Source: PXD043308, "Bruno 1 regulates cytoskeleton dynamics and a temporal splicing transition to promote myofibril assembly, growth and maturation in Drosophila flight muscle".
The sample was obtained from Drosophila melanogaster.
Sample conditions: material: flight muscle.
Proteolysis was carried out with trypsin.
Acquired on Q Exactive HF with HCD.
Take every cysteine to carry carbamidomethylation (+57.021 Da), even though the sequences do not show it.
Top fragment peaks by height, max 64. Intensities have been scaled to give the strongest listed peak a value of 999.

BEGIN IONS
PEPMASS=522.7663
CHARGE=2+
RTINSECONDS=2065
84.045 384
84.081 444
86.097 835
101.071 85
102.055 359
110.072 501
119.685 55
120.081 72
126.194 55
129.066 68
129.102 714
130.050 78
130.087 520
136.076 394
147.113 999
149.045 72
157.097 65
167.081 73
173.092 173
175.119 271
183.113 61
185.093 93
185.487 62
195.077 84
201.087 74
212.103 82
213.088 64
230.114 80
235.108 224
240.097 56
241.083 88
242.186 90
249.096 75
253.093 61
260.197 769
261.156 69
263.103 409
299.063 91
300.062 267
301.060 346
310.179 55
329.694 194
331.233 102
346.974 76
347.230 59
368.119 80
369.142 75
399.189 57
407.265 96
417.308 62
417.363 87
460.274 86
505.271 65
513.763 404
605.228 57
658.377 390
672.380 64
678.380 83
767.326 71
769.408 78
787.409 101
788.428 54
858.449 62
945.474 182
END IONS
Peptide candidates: {"QEEPTEALK": "99%"}
PTMs: none | Formula: C44H73N11O18 | Theoretical neutral mass: 1043.5135 Da | Mass error: +4.3 ppm | Matched intensity: 60% | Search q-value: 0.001 | Species: Drosophila melanogaster | Precursor neutral mass: 1043.518 Da | Order taken from the database: Q1-E2, P4-T5
Peak identities: 84.045 (E-H2O immonium); 84.081 (K-NH3 immonium); 86.097 (L/I immonium); 101.071 (a1); 102.055 (E immonium); 129.102 (y1-H2O); 130.087 (y1-NH3); 147.113 (y1); 173.092 (EA-CO internal); 201.087 (EA internal); 230.114 (a2); 240.097 (b2-H2O); 241.083 (b2-NH3); 242.186 (y2-H2O); 260.197 (y2); 329.694 (y6^2+); 331.233 (y3); 369.142 (b3-H2O); 399.189 (PTEA internal); 460.274 (y4); 513.763 (prec-H2O^2+); 658.377 (y6); 767.326 (b7-H2O); 769.408 (y7-H2O); 787.409 (y7)